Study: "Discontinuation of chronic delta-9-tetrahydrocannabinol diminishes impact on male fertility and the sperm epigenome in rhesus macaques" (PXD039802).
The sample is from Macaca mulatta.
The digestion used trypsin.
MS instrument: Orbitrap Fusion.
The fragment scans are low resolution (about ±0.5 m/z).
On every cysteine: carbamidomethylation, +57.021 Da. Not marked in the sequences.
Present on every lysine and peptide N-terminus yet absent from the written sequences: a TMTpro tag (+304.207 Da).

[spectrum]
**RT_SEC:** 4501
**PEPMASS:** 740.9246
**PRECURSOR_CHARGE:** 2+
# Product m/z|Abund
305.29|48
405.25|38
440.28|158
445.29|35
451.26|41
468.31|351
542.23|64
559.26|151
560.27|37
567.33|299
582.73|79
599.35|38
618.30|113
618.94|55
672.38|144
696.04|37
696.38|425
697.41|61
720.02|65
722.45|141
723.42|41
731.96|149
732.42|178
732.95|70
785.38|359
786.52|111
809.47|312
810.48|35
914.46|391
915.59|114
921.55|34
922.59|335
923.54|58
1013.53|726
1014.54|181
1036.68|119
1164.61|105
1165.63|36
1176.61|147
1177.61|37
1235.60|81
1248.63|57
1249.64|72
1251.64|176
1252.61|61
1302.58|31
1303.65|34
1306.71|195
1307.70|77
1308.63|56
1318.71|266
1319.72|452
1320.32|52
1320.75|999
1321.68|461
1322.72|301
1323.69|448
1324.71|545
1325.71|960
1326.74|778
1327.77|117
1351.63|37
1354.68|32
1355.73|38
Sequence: YVELINQAAR (99%)
Modified residues: only the fixed ones
Calculated mass: 1479.8370 Da
Precursor mass error: -1.6 ppm
Cleavages seen: 9 of 9
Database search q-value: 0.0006
Neutral mass: 1479.835 Da
Assignments:
  440.28 a(1)
  445.29 y(4)
  468.31 b(1)
  542.23 y(5)-NH3
  559.26 y(5)
  560.27 y(5) isotope
  567.33 b(2)
  672.38 y(6)
  696.38 b(3)
  697.41 b(3) isotope
  731.96 precursor-H2O 2+
  785.38 y(7)
  786.52 y(7) isotope
  809.47 b(4)
  810.48 b(4) isotope
  914.46 y(8)
  915.59 y(8) isotope
  922.59 b(5)
  923.54 b(5) isotope
  1013.53 y(9)
  1014.54 y(9) isotope
  1036.68 b(6)
  1164.61 b(7)
  1165.63 b(7) isotope
  1235.60 b(8)
  1306.71 b(9)
  1307.70 b(9) isotope